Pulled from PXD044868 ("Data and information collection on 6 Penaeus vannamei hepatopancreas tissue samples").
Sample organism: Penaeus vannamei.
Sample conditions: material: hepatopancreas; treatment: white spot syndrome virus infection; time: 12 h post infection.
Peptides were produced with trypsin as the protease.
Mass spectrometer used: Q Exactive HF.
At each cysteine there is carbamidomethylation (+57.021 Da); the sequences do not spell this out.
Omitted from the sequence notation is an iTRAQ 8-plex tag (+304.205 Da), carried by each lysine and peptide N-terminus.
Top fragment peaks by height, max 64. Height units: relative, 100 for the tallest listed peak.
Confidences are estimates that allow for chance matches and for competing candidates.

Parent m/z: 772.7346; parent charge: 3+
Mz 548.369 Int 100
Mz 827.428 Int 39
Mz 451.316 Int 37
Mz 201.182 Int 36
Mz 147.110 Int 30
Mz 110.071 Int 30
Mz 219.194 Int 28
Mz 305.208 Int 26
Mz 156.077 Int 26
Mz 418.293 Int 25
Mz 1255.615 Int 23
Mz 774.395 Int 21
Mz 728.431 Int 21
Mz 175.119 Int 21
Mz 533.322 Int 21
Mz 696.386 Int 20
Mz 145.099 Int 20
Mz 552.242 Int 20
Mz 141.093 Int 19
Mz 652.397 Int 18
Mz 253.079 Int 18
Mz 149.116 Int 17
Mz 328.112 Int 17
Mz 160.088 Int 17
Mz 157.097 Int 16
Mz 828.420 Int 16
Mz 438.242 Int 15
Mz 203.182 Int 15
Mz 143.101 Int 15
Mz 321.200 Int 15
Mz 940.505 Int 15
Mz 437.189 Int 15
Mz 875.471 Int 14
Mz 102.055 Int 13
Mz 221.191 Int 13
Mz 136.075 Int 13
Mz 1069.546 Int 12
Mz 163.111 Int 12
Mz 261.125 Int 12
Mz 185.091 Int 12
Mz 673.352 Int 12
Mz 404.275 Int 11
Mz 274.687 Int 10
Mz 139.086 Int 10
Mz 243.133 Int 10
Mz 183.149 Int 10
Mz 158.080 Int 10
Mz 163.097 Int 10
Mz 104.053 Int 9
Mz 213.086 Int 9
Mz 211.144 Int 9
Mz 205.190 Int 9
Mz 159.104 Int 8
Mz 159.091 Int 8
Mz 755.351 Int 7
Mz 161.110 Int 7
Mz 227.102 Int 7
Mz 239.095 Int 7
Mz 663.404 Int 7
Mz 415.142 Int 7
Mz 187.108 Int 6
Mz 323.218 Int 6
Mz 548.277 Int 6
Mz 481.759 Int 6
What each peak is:
* 451.32 = y1
* 548.37 = y2
* 274.69 = y2(2+)
* 663.40 = y3
* 875.47 = y5
* 438.24 = y5(2+)
* 481.76 = y6(2+)
* 418.29 = b1
* 533.32 = b2
* 696.39 = b3
* 827.43 = b4
* 940.51 = b5
* 1069.55 = b6
* 1255.62 = b8
* 328.11 = int PDD
* 415.14 = int SPDD
* 102.06 = imm. E
* 104.05 = imm. M
* 136.08 = imm. Y
Rank 1: LDYMLEADVSPDDPK
Probability: 99%
Could also be: none in contention
Mods: only the fixed ones
Chemical formula: C88[13C]14H162N22[15N]2O34S
Theoretical neutral mass: 2315.1816 Da
Matched intensity: 38%
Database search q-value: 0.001
Source protein: Uncharacterized protein (C7M84_007933, A0A3R7SSY1)
Species: Penaeus vannamei
Measured neutral mass: 2315.182 Da